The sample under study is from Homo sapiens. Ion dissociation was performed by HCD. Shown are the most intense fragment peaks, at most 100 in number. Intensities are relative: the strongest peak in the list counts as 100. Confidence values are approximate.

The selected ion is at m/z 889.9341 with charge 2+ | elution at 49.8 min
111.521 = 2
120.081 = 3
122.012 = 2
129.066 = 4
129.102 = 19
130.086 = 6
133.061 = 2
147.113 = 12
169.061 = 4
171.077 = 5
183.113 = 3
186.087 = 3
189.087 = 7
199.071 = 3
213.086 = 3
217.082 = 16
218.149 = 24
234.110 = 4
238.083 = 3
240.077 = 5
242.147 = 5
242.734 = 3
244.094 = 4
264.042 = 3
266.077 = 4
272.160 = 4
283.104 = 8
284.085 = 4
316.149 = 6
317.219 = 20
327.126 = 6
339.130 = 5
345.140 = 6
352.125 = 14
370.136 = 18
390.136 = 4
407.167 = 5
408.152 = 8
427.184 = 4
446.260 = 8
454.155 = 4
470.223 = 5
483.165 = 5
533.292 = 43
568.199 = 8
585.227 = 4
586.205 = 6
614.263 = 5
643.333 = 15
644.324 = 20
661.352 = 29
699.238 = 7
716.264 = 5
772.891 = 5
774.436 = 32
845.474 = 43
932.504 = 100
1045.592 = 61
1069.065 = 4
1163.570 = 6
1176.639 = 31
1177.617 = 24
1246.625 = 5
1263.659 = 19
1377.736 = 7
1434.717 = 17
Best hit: TDQGNSMLSAIQSEVAK
Est. probability: 0.99
Modifications: none
Matched intensity: 73%
Bonds covered: 14 of 16
From protein: Ubiquitin carboxyl-terminal hydrolase isozyme L5 (UCHL5, Q9Y5K5)
Location: 250-266
Neutral mass: 1777.854 Da
Residues the ladder does not order: T1-D2, G4-N5
Peak identities: y9 932.504, y10 1045.592, y5 533.292, y8 845.474, y7 774.436, y11 1176.639, y6 661.352, y2 218.149, y6-NH3 644.324, y3 317.219, y1-H2O 129.102, y12 1263.659, y14 1434.717, b2 217.082, y1 147.113, y4 446.260, a2 189.087, b3 345.140, b6-NH3 586.205, b3-H2O 327.126, SEV internal 316.149, y1-NH3 130.086, b7-H2O 716.264, y15-H2O++ 772.891, y12-NH3 1246.625, IQ internal 242.147, b6-H2O 585.227, LSA internal 272.160, DQ internal 244.094, b2-H2O 199.071, QG internal 186.087